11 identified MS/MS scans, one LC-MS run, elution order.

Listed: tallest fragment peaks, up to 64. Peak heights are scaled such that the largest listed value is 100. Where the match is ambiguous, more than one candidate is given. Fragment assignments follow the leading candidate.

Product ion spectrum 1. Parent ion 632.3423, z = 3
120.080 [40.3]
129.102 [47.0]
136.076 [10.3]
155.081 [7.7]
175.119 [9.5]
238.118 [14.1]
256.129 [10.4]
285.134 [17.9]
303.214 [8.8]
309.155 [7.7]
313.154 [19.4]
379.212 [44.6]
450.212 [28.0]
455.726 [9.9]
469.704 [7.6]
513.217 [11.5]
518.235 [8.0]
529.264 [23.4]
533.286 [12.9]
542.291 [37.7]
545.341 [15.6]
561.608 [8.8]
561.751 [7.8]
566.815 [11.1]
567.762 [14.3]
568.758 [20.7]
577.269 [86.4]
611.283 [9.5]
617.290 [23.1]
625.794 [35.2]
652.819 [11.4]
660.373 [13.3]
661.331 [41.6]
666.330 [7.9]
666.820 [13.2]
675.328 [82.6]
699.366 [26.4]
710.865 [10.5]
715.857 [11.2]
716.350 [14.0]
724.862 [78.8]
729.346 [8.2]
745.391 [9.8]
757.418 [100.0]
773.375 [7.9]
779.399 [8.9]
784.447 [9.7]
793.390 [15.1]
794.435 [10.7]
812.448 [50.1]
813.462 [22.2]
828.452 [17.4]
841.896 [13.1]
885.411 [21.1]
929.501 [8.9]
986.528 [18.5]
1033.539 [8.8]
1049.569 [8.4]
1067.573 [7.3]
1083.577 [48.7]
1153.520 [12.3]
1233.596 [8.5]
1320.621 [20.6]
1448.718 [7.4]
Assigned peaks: 175.119 y1+ +R | 303.214 y2+ +K | 545.341 y4+ +LE | 660.373 y5+ +D | 757.418 y6+ +P | 379.212 y6++ | 828.452 y7+ +A | 929.501 y8+ +T | 986.528 y9+ +G | 1083.577 y10+ +P | 542.291 y10++ | 699.366 b7+ | 812.448 b8+ +L | 1067.573 b11+ +PGT | 533.286 y10-H2O++ | 794.435 b8-H2O+ | 1049.569 b11-H2O+ | 238.118 internal-PGT-H2O | 256.129 internal-PGT
Match: KTSPVEGLPGTAPDLEKR (prob. 99%)
Formula: C82H139N23O28
Mass error: -5.8 ppm
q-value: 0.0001
Neutral mass: 1894.005 Da

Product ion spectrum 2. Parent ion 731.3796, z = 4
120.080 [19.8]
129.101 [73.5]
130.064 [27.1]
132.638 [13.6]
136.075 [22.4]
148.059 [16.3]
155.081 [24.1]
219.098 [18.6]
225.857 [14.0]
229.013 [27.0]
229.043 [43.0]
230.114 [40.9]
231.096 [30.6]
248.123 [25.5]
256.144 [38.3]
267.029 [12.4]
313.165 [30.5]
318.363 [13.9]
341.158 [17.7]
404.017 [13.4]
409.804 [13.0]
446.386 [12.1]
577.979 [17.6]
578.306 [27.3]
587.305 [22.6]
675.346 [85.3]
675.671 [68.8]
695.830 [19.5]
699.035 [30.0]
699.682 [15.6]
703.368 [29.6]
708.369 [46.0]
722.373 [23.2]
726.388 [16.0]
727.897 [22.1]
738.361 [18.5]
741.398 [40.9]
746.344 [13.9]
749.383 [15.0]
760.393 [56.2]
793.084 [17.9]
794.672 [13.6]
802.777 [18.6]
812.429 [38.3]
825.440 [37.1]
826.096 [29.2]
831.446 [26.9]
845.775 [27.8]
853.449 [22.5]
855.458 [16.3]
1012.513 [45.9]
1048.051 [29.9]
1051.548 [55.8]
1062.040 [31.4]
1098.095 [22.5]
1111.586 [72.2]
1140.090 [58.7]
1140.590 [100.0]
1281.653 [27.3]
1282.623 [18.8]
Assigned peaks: 248.123 y2+ +QT | 703.368 b11++ | 812.429 b13++ +FA | 1012.513 b17++ | 675.346 b17+++ | 1062.040 b18++ +V | 708.369 b18+++ | 1111.586 b19++ +V | 741.398 b19+++ | 1140.090 b20++ +G | 760.393 b20+++ | 1281.653 b22++ +PW | 230.114 y2-H2O+ | 231.096 y2-NH3+ | 1282.623 y12-NH3+ | 120.080 b2-H2O++ | 1140.590 b20++ iso1
Match: KQQSNEHLRRQFASQANVVGPWIQT (prob. 90%)
Formula: C127H200N42O38
Mass error: -4.0 ppm
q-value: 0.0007
Neutral mass: 2921.489 Da

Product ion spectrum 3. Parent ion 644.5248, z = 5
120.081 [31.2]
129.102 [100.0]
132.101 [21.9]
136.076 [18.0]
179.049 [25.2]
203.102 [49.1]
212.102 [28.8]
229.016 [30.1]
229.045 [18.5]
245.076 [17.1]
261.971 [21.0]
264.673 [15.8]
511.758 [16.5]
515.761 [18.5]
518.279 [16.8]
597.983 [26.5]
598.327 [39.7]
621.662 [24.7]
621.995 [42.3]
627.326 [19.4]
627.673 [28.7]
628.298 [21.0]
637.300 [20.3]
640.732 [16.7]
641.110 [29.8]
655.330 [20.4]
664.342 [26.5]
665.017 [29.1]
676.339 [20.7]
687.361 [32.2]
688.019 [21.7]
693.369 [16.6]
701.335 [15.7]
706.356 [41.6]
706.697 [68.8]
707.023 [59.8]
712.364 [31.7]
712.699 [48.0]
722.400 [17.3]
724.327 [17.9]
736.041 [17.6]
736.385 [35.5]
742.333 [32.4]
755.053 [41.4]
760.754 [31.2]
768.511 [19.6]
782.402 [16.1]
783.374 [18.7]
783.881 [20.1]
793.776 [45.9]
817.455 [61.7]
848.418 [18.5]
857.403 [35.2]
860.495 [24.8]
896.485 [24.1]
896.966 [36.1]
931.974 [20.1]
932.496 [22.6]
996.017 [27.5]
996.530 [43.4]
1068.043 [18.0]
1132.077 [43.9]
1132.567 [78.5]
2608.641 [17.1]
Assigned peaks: 203.102 y2+ +SP | 857.403 y9+ | 782.402 b13++ | 896.485 b15++ +ID | 597.983 b15+++ | 931.974 b16++ +A | 621.662 b16+++ | 996.017 b17++ +Q | 664.342 b17+++ | 693.369 b18+++ +S | 1068.043 b19++ +G | 712.364 b19+++ | 736.041 b20+++ +A | 1132.077 b21++ +G | 755.053 b21+++ | 628.298 y7-H2O+ | 742.333 y8-H2O+ | 641.110 prec-NH3^5 | 621.995 b16+++ iso1 | 712.699 b19+++ iso1
Match: KELEDLVRREHASIDAQSGAGVPNPSTSASP (prob. 90%)
Formula: C134H220N42O50
Mass error: -2.7 ppm
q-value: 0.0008
Neutral mass: 3217.588 Da

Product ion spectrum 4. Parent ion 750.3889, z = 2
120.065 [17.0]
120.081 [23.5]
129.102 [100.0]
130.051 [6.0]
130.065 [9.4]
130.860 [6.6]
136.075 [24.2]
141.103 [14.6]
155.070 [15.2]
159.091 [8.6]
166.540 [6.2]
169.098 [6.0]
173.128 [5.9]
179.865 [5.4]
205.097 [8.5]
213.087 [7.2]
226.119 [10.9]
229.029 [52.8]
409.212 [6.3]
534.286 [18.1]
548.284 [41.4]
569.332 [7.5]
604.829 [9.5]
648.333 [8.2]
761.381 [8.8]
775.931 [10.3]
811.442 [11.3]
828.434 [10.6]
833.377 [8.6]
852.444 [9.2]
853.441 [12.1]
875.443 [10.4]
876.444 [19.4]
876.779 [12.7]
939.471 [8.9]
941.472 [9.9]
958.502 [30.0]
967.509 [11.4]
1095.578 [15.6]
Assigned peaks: 205.097 y1+ +W | 569.332 b5+ | 811.442 b7+ +QN | 958.502 b8+ +F | 1095.578 b9+ +H | 548.284 b9++ | 604.829 b10++ +I | 226.119 b2-NH3+ | 941.472 b8-NH3+ | 120.081 F immonium | 159.091 W immonium
Match: KNVNIQNFHISW (prob. 99%)
Formula: C69H102N20O18
Mass error: -3.2 ppm
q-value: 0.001
Neutral mass: 1498.763 Da

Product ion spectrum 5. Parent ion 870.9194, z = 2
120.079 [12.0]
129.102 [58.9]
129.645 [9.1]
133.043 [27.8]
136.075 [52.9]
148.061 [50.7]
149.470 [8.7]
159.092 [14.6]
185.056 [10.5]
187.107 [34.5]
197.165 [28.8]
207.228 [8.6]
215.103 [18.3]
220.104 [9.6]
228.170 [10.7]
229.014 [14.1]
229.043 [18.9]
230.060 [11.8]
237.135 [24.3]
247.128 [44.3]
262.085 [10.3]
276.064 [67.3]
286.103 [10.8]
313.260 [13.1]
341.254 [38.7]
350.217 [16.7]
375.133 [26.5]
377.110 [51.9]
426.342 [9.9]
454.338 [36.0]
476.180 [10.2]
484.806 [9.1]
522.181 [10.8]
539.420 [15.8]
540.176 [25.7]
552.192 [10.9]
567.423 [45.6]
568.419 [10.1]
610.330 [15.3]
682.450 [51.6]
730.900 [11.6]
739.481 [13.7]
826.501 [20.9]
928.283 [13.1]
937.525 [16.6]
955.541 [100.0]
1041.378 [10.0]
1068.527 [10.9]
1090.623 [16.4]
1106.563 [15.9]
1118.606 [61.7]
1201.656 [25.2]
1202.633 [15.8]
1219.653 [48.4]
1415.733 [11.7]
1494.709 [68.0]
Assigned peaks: 148.061 y1+ +E | 247.128 y2+ +V | 522.181 y4+ +C[Carbamidomethyl]D | 228.170 b2+ +KV | 341.254 b3+ +I | 454.338 b4+ +L | 567.423 b5+ +L | 682.450 b6+ +D | 826.501 b8+ +GS | 955.541 b9+ +E | 1118.606 b10+ +Y | 1219.653 b11+ +T | 610.330 b11++ | 1494.709 b13+ +C[Carbamidomethyl]D | 1041.378 y9-H2O+ | 937.525 b9-H2O+ | 1201.656 b11-H2O+ | 1202.633 b11-NH3+ | 313.260 a3+ | 426.342 a4+ | 187.107 internal-DV-CO | 215.103 internal-DV | 262.085 internal-TC[Carbamidomethyl] | 276.064 internal-C[Carbamidomethyl]D | 375.133 internal-C[Carbamidomethyl]DV | 377.110 internal-TC[Carbamidomethyl]D | 476.180 internal-TC[Carbamidomethyl]DV | 540.176 internal-YTC[Carbamidomethyl]D | 133.043 C(cam) immonium | 136.075 Y immonium
Match: KVILLDGSEYTC[Carbamidomethyl]DVE (prob. 99%)
Formula: C75H121N17O28S
Mass error: -2.6 ppm
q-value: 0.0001
Neutral mass: 1739.824 Da

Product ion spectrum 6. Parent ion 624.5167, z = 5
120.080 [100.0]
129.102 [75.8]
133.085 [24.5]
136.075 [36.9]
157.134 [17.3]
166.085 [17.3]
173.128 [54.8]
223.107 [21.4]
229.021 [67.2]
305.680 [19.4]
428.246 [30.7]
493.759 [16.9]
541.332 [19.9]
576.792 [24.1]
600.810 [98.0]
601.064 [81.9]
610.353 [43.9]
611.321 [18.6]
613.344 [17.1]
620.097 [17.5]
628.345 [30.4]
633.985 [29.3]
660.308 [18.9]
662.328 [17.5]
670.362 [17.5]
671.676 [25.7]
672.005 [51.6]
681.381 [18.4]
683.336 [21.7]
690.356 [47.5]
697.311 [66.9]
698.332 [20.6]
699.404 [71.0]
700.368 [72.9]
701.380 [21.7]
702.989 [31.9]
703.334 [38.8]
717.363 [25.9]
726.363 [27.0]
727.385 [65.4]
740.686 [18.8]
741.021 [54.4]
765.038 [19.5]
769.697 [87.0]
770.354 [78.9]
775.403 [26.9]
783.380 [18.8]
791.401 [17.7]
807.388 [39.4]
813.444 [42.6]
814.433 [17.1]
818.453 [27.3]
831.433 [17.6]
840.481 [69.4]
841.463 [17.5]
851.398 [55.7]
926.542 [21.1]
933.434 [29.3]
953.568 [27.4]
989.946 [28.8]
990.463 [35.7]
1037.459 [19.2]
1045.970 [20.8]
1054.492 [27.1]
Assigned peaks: 690.356 y5+ | 818.453 y6+ +K | 851.398 y13++ | 989.946 y15++ +NY | 660.308 y15+++ | 702.989 y16+++ +Q | 740.686 y17+++ +I | 769.697 y18+++ +S | 807.388 y19+++ +L | 428.246 b4+ | 541.332 b5+ +L | 699.404 b7+ +SA | 610.353 b6-H2O+ | 305.680 b6-H2O++ | 681.381 b7-H2O+ | 136.075 Y immonium
Match: KDALLSALSIQNYHLEC[Carbamidomethyl]NETKSWIRE (prob. 90%)
Formula: C136H216N38O44S
Mass error: -2.6 ppm
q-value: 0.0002
Neutral mass: 3117.547 Da

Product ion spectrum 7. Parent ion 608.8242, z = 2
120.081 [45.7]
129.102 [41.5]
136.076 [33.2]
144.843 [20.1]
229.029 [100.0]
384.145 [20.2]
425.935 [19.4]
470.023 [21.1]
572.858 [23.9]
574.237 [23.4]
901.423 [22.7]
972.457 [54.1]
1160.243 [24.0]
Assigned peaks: 574.237 b5+ | 901.423 b8+ +VLD | 972.457 b9+ +A
Match: KC[Carbamidomethyl]GPMVLDALI (prob. 90%)
Formula: C53H93N13O15S2
Mass error: -1.4 ppm
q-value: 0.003
Neutral mass: 1215.634 Da

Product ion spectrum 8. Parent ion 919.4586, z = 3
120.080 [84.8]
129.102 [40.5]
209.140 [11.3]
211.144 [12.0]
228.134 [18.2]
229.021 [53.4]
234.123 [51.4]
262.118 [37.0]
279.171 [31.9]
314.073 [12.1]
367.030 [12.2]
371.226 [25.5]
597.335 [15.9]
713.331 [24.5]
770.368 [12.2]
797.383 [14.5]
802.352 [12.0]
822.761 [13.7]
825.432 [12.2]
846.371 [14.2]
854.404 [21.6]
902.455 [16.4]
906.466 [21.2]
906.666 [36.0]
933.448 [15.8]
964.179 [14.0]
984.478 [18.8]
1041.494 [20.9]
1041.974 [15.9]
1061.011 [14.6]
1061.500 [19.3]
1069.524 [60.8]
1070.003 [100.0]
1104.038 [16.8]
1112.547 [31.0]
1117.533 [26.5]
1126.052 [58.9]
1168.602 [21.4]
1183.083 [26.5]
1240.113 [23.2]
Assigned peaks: 279.171 y2+ +FI | 371.226 b3+ +KIE | 597.335 b5+ +PE | 825.432 b7+ +LD | 1168.602 b11+ | 854.404 b16++ | 933.448 b18++ +AS | 1069.524 b21++ +TNG | 1126.052 b22++ +L | 1061.011 b21-NH3++ | 1117.533 b22-NH3++ | 120.080 F immonium
Match: KIEPELDGSAQVTSHDASTNGLINFI (prob. 90%)
Formula: C119H190N32O43
Mass error: -4.5 ppm
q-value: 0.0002
Neutral mass: 2755.354 Da

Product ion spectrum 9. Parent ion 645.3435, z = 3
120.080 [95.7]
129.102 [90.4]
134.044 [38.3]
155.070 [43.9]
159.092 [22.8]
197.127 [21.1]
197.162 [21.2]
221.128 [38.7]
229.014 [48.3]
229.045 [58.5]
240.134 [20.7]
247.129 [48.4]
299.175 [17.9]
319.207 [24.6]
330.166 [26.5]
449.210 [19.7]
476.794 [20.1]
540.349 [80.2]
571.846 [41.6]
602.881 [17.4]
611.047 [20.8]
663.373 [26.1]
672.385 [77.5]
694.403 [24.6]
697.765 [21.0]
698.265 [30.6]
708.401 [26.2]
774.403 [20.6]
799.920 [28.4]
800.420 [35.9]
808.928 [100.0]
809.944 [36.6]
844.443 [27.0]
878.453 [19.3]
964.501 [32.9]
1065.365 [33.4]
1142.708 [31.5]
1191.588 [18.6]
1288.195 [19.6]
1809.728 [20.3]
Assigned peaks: 134.044 y1+ +D | 247.129 y2+ +L | 1142.708 b9+ | 571.846 b9++ | 672.385 b11++ +SN | 808.928 b14++ +ASD | 844.443 b15++ +A | 240.134 b2-H2O+ | 663.373 b11-H2O++ | 799.920 b14-H2O++ | 800.420 b14-NH3++ | 120.080 F immonium
Match: KEIFLRELISNASDALD (prob. 90%)
Formula: C85H140N22O29
Mass error: -3.6 ppm
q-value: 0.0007
Neutral mass: 1933.009 Da

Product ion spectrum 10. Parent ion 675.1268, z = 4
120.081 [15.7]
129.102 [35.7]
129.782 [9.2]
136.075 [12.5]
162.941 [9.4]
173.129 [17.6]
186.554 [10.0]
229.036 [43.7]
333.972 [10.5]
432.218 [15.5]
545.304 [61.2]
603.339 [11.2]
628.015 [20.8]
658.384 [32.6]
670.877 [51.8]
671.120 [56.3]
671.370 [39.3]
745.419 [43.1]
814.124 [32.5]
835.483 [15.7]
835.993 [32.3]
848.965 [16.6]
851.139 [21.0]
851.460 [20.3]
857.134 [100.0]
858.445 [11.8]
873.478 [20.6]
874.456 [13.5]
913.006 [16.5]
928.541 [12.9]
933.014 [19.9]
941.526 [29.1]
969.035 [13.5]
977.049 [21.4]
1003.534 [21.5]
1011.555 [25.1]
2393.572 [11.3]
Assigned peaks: 432.218 y3+ +RQE | 545.304 y4+ +L | 658.384 y5+ +I | 745.419 y6+ +S | 873.478 y8+ +GA | 835.483 y15++ | 928.541 y17++ +SV | 814.124 y22+++ | 857.134 y23+++ +E | 913.006 b16++ | 941.526 b17++ +G | 628.015 b17+++ | 977.049 b18++ +A | 933.014 b17-NH3++ | 1011.555 b19-H2O++ | 670.877 prec-NH3++++
Match: KEGRLEESVALRIITEGASILRQE (prob. 90%)
Formula: C115H201N35O39
Mass error: -1.5 ppm
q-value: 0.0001
Neutral mass: 2696.478 Da

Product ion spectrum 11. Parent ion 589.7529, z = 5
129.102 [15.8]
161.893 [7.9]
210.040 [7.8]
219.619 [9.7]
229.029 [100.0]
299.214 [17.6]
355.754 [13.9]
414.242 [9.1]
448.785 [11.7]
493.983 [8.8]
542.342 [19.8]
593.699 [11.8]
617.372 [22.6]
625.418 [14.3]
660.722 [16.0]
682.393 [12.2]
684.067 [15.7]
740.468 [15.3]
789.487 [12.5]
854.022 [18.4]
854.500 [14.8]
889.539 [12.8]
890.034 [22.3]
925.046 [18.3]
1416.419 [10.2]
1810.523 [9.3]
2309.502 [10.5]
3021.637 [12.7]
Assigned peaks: 414.242 y4+ | 542.342 y5+ +K | 789.487 y14++ | 854.022 y15++ +E | 889.539 y16++ +A | 625.418 b5+ | 448.785 b8++ +LSA | 925.046 b17++ | 890.034 y16++ iso1
Match: KRQVLLSAAEAAEVILRVDNIIKAAPR (prob. 90%)
Formula: C130H230N40O37
Mass error: -2.2 ppm
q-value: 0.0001
Neutral mass: 2943.728 Da

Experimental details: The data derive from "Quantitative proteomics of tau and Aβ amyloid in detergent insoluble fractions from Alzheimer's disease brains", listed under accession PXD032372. The sample was prepared from Homo sapiens. Sarkosyl-insoluble pellets from frontal cortex of Alzheimer's disease brains were analysed by quantitative proteomics to measure amyloid-beta and tau peptides and their modifications. All runs are from AD brains; there is no control group. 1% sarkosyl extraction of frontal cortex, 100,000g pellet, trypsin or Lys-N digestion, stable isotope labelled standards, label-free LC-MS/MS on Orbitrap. The sample: material: frontal cortex; clinical group: Alzheimer's disease. The proteins were cleaved with Lys-N. Instrument = Orbitrap Eclipse; fragmentation = HCD.